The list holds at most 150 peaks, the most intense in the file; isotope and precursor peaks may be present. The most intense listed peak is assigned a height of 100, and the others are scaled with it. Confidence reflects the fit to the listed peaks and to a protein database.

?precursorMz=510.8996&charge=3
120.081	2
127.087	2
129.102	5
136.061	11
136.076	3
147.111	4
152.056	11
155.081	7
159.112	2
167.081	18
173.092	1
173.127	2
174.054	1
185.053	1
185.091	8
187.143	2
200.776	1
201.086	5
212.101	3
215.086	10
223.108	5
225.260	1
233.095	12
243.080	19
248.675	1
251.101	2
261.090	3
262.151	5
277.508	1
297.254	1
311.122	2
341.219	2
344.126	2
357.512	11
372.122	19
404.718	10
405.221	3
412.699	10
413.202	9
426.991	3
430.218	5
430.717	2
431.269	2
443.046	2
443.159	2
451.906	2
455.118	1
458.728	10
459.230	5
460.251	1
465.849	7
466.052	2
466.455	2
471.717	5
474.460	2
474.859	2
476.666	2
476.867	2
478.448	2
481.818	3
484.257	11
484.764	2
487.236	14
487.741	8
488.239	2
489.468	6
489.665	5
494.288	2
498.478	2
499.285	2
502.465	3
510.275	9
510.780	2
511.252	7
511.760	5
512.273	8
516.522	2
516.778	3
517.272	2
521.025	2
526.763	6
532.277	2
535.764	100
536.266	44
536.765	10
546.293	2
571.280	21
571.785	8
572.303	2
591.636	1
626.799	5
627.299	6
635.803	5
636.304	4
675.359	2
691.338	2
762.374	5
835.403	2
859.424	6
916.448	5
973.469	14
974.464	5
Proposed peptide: EMEAPGGPSEDR(+14.02)GGK
How sure: 0.99
Modified residues: methylation on R12
Formula: C61H99N19O25S
Intensity explained: 63%
Backbone bonds with an ion: 10 of 14
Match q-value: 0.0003
Protein's organism: Homo sapiens
Precursor neutral mass: 1529.677 Da
Order not fixed by the main ion series: E1-M2, S9-E10, R12-G14
Peak annotations:
internal PG-CO	127.087
y1-H2O	129.102
y1	147.111
internal PG	155.081
internal PS-H2O	167.081
internal EA-CO	173.092
internal PS	185.091
internal EA	201.086
internal PGG	212.101
a2	233.095
b2-H2O	243.080
b2	261.090
b3-H2O	372.122
y8 2+	430.218
y8 2+ isotope	430.717
y4	431.269
b4-H2O	443.159
y9 2+	458.728
y9 2+ isotope	459.230
y10 2+	487.236
y10 2+ isotope	487.741
y10 2+ 2nd isotope	488.239
y11-H2O 2+	526.763
y11 2+	535.764
y11 2+ isotope	536.266
y11 2+ 2nd isotope	536.765
y5	546.293
y12 2+	571.280
y12 2+ isotope	571.785
y13-H2O 2+	626.799
y13-NH3 2+	627.299
y13 2+	635.803
y13 2+ isotope	636.304
y7	762.374
y8	859.424
y9	916.448
y10	973.469
y10 isotope	974.464

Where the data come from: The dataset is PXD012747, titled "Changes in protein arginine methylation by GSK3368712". Sample organism: Homo sapiens. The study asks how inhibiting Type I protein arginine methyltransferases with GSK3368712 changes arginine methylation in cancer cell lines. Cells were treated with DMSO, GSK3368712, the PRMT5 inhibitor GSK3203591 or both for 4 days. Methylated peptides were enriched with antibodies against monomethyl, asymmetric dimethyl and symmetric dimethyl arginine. Proteolysis: trypsin. Fragmented using HCD.